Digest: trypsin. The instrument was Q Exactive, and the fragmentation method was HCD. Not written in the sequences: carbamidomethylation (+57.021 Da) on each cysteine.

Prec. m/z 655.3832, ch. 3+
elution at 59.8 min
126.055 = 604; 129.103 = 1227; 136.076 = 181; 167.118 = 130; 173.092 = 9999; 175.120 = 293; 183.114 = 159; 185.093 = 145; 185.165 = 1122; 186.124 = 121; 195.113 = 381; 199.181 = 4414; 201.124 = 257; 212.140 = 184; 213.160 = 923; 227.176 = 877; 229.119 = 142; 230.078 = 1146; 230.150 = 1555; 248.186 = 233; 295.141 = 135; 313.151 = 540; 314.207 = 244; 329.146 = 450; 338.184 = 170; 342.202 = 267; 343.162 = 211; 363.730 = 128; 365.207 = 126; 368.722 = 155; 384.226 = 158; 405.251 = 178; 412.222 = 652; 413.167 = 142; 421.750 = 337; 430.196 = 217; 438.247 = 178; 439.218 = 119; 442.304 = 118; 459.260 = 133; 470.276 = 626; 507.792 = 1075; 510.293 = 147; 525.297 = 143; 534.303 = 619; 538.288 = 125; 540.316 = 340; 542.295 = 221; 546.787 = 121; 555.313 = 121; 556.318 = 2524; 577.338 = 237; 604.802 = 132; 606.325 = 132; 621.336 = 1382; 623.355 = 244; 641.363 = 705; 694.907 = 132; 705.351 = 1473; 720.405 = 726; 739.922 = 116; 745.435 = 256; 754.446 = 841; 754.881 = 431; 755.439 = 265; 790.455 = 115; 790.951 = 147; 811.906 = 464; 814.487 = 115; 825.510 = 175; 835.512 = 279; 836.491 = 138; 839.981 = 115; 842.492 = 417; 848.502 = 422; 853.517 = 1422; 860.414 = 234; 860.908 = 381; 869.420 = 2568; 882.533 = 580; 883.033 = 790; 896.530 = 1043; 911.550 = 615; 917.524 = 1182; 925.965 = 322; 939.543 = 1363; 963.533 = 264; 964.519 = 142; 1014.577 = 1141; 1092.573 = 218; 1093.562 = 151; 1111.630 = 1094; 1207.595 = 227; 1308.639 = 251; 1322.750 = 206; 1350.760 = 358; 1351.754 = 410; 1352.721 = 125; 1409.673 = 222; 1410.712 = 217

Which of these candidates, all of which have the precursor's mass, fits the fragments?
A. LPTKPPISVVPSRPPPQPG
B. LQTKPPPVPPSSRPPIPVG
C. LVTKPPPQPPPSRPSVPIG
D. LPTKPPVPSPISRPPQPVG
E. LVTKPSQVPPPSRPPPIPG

LVTKPSQVPPPSRPPPIPG, option E.

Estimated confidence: 0.99
Annotated peaks:
173.09,y2
577.34,y6
917.52,y9
459.26,y9^2
1014.58,y10
507.79,y10^2
1111.63,y11
556.32,y11^2
213.16,b2
314.21,b3
442.30,b4
754.45,b7
853.52,b8
839.98,b16^2
896.53,b17^2
368.72,b7-H2O^2
835.51,b8-H2O
836.49,b8-NH3
185.17,a2
295.14,internal-PSQ-H2O
313.15,internal-PSQ
405.25,internal-PPPI
412.22,internal-PSQV
438.25,internal-PPSR
606.33,internal-PSQVPP